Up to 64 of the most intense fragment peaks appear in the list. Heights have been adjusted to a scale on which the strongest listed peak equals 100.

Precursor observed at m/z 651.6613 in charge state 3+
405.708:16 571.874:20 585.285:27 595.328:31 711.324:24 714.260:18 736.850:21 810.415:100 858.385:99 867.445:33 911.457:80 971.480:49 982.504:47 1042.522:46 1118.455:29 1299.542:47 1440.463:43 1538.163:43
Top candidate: GYGGPHAAFLATSQEYKR
Confidence in the match: fairly confident, 90%
Not ruled out: nothing close
Molecular formula: C88H129N25O26
Monoisotopic mass: 1951.9541 Da
Precursor error: +4.1 ppm
Share of listed intensity explained: 64%
Fragment ions:
m/z 405.708: y6^2
m/z 595.328: y4
m/z 711.324: b8
m/z 810.415: y6
m/z 858.385: b9
m/z 911.457: y7
m/z 971.480: b10
m/z 982.504: y8
m/z 1042.522: b11

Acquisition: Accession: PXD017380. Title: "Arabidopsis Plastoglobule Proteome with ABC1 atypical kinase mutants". The sample was sourced from Arabidopsis thaliana. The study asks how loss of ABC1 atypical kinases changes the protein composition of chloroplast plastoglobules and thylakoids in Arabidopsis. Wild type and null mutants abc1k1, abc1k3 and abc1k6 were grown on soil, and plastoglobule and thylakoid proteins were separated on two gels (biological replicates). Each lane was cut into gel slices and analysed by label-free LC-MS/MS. Experimental condition: strain: Col-0; time: 2.5 weeks growth; medium: soil, 16 hour photoperiod. Digestion protease: trypsin. The data come from Q Exactive.